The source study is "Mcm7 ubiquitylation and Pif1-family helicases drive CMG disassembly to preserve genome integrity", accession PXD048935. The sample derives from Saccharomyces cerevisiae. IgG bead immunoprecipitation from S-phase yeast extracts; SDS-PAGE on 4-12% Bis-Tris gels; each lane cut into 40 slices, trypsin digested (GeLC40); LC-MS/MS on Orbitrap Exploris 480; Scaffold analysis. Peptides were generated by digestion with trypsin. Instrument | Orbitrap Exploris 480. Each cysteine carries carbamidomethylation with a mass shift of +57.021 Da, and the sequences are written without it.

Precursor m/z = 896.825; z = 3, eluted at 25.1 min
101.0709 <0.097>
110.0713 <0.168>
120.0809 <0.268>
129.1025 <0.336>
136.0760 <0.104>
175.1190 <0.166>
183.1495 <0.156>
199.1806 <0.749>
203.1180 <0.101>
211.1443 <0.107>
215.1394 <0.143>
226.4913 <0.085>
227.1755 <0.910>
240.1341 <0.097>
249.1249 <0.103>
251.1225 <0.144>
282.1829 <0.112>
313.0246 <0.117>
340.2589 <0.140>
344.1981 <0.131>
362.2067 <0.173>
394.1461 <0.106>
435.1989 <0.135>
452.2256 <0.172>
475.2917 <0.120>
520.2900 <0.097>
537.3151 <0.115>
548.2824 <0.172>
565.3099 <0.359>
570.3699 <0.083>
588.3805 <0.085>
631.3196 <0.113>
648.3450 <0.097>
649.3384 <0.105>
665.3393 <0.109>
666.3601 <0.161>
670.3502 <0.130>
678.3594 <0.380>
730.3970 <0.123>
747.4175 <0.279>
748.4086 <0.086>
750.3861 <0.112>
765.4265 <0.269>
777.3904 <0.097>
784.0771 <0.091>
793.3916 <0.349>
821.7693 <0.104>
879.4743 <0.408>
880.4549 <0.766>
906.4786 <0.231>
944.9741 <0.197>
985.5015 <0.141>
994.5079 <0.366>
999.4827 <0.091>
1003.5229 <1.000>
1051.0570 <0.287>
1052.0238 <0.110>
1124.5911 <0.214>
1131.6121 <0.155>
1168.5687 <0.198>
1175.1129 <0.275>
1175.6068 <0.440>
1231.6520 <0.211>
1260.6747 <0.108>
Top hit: ILLTFIVEKENQEKPLDFENIR, probability 0.99
Monoisotopic mass: 2687.4534 Da
Explained intensity: 63%
Cleavages seen: 14 of 21
Taxon: Saccharomyces cerevisiae
Marked peaks: imm(Q) = 101.07 | imm(F) = 120.08 | y1 = 175.12 | internal PL-CO = 183.15 | a2 = 199.18 | internal PL = 211.14 | internal LT = 215.14 | b2 = 227.18 | internal TF = 249.12 | b3 = 340.26 | internal LTF-H2O = 344.20 | internal LTF = 362.21 | internal LLTF = 475.29 | b5-H2O = 570.37 | b5 = 588.38 | y5 = 678.36 | y6 = 793.39 | y14++ = 880.45 | y7 = 906.48 | y15++ = 944.97 | y8-H2O = 985.50 | y16++ = 994.51 | y8 = 1003.52 | y17++ = 1051.06 | y18++ = 1124.59 | y9 = 1131.61 | y19++ = 1175.11 | y19++ isotope = 1175.61 | y20++ = 1231.65 | y10 = 1260.67